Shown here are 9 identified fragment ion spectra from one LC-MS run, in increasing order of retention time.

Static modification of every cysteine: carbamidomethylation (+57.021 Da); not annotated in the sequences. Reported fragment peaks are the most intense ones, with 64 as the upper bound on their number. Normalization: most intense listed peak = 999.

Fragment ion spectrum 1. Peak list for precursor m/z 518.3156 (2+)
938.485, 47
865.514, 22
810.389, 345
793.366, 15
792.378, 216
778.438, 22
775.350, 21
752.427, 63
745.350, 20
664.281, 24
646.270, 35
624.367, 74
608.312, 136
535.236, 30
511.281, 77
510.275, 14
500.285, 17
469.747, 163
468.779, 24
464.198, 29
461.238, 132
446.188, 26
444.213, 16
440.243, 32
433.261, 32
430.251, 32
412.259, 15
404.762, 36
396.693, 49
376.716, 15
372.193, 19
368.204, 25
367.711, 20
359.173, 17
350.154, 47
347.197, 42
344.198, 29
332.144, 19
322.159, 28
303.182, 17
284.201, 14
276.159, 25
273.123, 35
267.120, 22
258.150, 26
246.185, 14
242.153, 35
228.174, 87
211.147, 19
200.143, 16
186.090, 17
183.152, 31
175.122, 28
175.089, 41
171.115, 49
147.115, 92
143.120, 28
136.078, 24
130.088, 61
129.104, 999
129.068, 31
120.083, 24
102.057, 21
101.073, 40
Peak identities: 175.122 -> y(1) +R; 303.182 -> y(3) +AG; 440.243 -> y(4) +H; 511.281 -> y(5) +A; 624.367 -> y(6) +I; 752.427 -> y(7) +Q; 376.716 -> y(7)^2; 865.514 -> y(8) +I; 433.261 -> y(8)^2; 468.779 -> y(9)^2 +A; 171.115 -> b(2) +VA; 284.201 -> b(3) +I; 412.259 -> b(4) +Q; 368.204 -> y(7)-NH3^2; 143.120 -> a(2); 101.073 -> Q immonium
Peptide matches:
- VAIQIAHAGR | 90%
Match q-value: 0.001; Protein's organism: Brochothrix thermosphacta

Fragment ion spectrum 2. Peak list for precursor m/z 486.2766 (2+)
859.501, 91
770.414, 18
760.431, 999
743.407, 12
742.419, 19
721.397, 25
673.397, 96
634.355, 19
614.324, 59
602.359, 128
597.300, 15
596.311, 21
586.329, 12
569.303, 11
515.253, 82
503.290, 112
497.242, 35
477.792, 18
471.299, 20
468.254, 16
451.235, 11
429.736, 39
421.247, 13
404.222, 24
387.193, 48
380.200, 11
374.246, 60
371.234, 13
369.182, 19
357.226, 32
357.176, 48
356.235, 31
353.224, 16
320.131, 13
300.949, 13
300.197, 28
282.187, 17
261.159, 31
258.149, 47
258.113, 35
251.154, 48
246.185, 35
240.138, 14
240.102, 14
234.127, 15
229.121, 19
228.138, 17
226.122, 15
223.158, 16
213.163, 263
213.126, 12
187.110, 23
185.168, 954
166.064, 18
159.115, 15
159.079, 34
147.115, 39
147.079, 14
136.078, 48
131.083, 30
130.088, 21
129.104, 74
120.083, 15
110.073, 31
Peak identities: 147.115 -> y(1) +K; 261.159 -> y(2) +N; 721.397 -> y(6); 429.736 -> y(7)^2 +H; 251.154 -> b(2) +LH; 380.200 -> b(3) +E; 451.235 -> b(4) +A; 226.122 -> b(4)^2; 129.104 -> y(1)-H2O; 130.088 -> y(1)-NH3; 223.158 -> a(2); 110.073 -> H immonium; 120.083 -> F immonium
Peptide matches:
- LHEALFNK | 90%
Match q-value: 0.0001

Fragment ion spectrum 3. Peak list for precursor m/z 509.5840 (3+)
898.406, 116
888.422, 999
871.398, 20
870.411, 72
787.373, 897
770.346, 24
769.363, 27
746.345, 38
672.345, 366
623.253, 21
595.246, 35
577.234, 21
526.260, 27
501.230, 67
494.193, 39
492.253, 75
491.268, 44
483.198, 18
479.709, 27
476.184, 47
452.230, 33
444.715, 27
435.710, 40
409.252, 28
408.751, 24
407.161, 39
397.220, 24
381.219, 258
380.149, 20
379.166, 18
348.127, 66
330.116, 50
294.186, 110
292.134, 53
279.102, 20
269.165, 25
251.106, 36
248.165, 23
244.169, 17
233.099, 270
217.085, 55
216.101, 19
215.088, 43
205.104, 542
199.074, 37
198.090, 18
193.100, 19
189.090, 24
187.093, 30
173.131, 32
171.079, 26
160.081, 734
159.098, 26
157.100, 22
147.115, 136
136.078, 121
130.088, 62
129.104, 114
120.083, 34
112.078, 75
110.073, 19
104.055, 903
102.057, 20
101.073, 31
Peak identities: 147.115 -> y(1) +K; 397.220 -> y(3) +SY; 526.260 -> y(4) +E; 746.345 -> y(6) +GY; 452.230 -> b(4); 129.104 -> y(1)-H2O; 130.088 -> y(1)-NH3; 173.131 -> a(2); 102.057 -> E immonium; 110.073 -> H immonium; 136.078 -> Y immonium
Peptide matches:
- SIHNISEGYESYK | 90%
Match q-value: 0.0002
Probably co-isolated: MTDYQSFK (2+), giving 233.099 -> b(2); 294.186 -> y(2); 348.127 -> b(3); 381.219 -> y(3); 672.345 -> y(5); 787.373 -> y(6); 888.422 -> y(7)

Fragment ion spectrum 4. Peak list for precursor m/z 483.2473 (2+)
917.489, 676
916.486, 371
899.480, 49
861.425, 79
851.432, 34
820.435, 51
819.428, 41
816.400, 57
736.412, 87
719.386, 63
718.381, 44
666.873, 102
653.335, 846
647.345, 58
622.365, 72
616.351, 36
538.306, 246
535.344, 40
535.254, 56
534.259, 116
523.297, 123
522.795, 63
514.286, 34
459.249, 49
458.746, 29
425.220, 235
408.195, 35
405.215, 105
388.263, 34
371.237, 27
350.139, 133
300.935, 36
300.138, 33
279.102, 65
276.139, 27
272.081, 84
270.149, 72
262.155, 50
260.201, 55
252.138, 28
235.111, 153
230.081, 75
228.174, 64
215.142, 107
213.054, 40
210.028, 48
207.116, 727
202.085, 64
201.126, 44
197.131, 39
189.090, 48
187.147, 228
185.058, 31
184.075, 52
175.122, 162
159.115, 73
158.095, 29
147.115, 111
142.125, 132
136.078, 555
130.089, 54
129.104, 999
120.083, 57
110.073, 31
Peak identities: 147.115 -> y(1) +K; 260.201 -> y(2) +I; 388.263 -> y(3) +Q; 622.365 -> y(5) +SF; 736.412 -> y(6) +N; 851.432 -> y(7) +D; 230.081 -> b(2) +ND; 129.104 -> y(1)-H2O; 130.089 -> y(1)-NH3; 371.237 -> y(3)-NH3; 719.386 -> y(6)-NH3; 213.054 -> b(2)-NH3; 202.085 -> a(2); 120.083 -> F immonium
Peptide matches:
- NDNSFQIK | 90%
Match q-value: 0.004
Probably co-isolated: ITSVKPTALETER (3+), giving 175.122 -> y(1); 215.142 -> b(2); 405.215 -> y(3); 534.259 -> y(4); 647.345 -> y(5); 718.381 -> y(6); 819.428 -> y(7); 916.486 -> y(8)

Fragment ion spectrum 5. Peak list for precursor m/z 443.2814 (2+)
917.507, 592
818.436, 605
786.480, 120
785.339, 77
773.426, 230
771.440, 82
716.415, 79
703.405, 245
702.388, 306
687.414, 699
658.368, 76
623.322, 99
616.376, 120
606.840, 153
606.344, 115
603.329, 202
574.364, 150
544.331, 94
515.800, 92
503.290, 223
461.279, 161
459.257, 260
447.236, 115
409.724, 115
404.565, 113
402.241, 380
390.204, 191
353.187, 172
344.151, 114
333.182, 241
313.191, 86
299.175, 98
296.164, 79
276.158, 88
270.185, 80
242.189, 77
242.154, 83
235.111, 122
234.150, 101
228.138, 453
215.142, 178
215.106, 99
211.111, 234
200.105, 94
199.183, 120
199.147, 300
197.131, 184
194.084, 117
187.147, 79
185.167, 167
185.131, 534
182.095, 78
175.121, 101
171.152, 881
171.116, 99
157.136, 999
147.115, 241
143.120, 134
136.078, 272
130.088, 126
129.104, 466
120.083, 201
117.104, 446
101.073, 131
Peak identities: 147.115 -> y(1) +K; 276.158 -> y(2) +E; 390.204 -> y(3) +N; 503.290 -> y(4) +L; 616.376 -> y(5) +I; 687.414 -> y(6) +A; 786.480 -> y(7) +V; 199.147 -> b(2) +VV; 270.185 -> b(3) +A; 129.104 -> y(1)-H2O; 130.088 -> y(1)-NH3; 171.152 -> a(2); 242.189 -> a(3)
Peptide matches:
- VVAILNEK | 99%
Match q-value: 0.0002; Protein's organism: Brochothrix thermosphacta
Probably co-isolated: VQAIVDELKGEK (3+), giving 228.138 -> b(2); 299.175 -> b(3); 333.182 -> y(3); 461.279 -> y(4); 574.364 -> y(5); 703.405 -> y(6); 818.436 -> y(7); 917.507 -> y(8)

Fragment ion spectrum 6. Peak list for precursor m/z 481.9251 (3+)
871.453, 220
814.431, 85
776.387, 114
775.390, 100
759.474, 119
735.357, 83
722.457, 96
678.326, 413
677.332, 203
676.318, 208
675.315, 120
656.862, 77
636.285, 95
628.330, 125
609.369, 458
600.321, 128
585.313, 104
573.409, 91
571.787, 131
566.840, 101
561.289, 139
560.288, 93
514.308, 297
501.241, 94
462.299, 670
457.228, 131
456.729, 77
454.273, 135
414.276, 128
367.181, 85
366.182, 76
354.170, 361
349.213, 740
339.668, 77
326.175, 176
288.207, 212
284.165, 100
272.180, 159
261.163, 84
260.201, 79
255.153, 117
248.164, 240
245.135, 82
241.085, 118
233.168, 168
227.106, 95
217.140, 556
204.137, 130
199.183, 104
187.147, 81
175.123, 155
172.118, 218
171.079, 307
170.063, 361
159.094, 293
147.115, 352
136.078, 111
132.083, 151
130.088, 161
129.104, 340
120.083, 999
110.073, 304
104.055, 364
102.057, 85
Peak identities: 175.123 -> y(1) +R; 288.207 -> y(2) +L; 514.308 -> y(4) +PE; 814.431 -> y(6) +HY; 871.453 -> y(7) +G; 600.321 -> y(10)^2 +NTL; 656.862 -> y(11)^2 +L; 245.135 -> b(2) +ML; 456.729 -> b(8)-H2O^2; 217.140 -> a(2); 102.057 -> E immonium; 104.055 -> M immonium; 110.073 -> H immonium; 136.078 -> Y immonium
Peptide matches:
- MLNTLGHYPELR | 99%
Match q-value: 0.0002; Protein's organism: Brochothrix thermosphacta

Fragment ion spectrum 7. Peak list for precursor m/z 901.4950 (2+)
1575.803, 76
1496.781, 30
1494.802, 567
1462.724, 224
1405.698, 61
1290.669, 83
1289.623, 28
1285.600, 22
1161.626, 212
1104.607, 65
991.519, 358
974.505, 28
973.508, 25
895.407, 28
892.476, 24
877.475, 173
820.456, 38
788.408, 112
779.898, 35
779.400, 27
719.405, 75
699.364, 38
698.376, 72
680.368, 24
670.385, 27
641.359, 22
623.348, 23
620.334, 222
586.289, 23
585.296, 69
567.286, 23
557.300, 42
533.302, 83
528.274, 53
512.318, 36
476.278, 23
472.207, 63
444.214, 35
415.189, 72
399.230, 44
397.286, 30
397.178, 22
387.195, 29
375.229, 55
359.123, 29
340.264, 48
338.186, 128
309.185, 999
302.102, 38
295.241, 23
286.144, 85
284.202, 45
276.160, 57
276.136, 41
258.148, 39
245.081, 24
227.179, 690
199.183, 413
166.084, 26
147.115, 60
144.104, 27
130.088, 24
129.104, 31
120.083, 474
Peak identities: 147.115 -> y(1) +K; 276.160 -> y(2) +E; 375.229 -> y(3) +V; 476.278 -> y(4) +T; 533.302 -> y(5) +G; 620.334 -> y(6) +S; 719.405 -> y(7) +V; 820.456 -> y(8) +T; 877.475 -> y(9) +G; 991.519 -> y(10) +N; 1104.607 -> y(11) +I; 1161.626 -> y(12) +G; 1290.669 -> y(13) +E; 1405.698 -> y(14) +D; 1462.724 -> y(15) +G; 1575.803 -> y(16) +I; 788.408 -> y(16)^2; 227.179 -> b(2) +IL; 340.264 -> b(3) +I; 397.286 -> b(4) +G; 512.318 -> b(5) +D; 641.359 -> b(6) +E; 698.376 -> b(7) +G; 129.104 -> y(1)-H2O; 130.088 -> y(1)-NH3; 258.148 -> y(2)-H2O; 973.508 -> y(10)-H2O; 779.400 -> y(16)-H2O^2; 779.898 -> y(16)-NH3^2; 623.348 -> b(6)-H2O; 680.368 -> b(7)-H2O; 199.183 -> a(2); 670.385 -> a(7); 245.081 -> int. DE; 284.202 -> int. LIG; 286.144 -> int. IGD; 302.102 -> int. GDE; 359.123 -> int. GDEG; 387.195 -> int. GTVE; 399.230 -> int. LIGD; 415.189 -> int. IGDE; 974.505 -> y(10)-H2O+i
Peptide matches:
- ILIGDEGINGTVSGTVEK | 99%
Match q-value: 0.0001; Protein's organism: Brochothrix thermosphacta

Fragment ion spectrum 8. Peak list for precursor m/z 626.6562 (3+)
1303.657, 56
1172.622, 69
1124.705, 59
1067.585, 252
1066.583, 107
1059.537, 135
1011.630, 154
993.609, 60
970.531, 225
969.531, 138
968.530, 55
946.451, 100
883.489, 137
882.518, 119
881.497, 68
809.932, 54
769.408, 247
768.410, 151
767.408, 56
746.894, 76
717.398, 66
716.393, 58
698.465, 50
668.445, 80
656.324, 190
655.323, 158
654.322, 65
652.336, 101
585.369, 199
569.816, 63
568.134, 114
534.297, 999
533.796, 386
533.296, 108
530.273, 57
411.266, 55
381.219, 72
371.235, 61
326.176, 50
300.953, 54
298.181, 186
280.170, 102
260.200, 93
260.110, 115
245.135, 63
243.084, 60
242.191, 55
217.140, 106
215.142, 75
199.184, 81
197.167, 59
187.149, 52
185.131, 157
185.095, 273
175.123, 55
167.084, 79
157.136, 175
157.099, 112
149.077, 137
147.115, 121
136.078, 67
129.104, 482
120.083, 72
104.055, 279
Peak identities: 175.123 -> y(1) +R; 716.393 -> y(5); 946.451 -> y(7) +DD; 1059.537 -> y(8) +I; 530.273 -> y(8)^2; 1172.622 -> y(9) +I; 1303.657 -> y(10) +M; 652.336 -> y(10)^2; 809.932 -> y(13)^2 +TTI; 260.110 -> b(2) +MQ; 243.084 -> b(2)-NH3; 104.055 -> M immonium; 136.078 -> Y immonium
Peptide matches:
- MQTTIMIIDDHQLYR | 90%
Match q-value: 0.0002

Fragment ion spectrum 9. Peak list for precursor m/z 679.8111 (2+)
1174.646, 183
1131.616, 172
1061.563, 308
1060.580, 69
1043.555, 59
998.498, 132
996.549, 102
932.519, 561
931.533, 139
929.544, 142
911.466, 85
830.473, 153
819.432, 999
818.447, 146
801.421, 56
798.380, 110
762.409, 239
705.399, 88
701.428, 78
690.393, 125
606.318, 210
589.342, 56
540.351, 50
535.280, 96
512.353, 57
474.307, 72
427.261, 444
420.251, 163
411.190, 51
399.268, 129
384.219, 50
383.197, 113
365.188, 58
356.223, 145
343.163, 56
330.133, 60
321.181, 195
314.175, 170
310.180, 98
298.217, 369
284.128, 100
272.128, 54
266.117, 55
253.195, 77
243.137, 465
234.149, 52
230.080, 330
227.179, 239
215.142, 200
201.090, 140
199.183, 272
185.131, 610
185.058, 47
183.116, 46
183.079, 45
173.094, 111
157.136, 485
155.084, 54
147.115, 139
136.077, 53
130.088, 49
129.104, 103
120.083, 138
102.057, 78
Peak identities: 147.115 -> y(1) +K; 310.180 -> y(2) +Y; 798.380 -> y(6); 911.466 -> y(7) +I; 998.498 -> y(8) +S; 230.080 -> b(2) +DN; 129.104 -> y(1)-H2O; 130.088 -> y(1)-NH3; 102.057 -> E immonium; 136.077 -> Y immonium
Peptide matches:
- DNMSIEDMIYK | 90%
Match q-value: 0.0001; Protein's organism: Brochothrix thermosphacta
Probably co-isolated: AILELGGVADVSSK (2+), giving 185.131 -> b(2); 234.149 -> y(2); 298.217 -> b(3); 321.181 -> y(3); 420.251 -> y(4); 427.261 -> b(4); 535.280 -> y(5); 606.318 -> y(6); 762.409 -> y(8); 819.432 -> y(9); 932.519 -> y(10); 1061.563 -> y(11); 1174.646 -> y(12)

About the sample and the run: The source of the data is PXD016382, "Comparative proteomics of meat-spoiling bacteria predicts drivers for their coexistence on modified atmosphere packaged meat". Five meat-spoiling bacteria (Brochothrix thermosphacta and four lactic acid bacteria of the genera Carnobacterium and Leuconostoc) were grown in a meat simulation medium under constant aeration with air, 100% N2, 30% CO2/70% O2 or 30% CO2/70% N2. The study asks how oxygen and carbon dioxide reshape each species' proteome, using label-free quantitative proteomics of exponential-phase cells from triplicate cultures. Recorded for this sample: material: bacterial cells; medium: meat simulation medium; time: exponential growth phase. The protease here was trypsin. Fragment spectra were generated by HCD and measured on Q Exactive HF-X.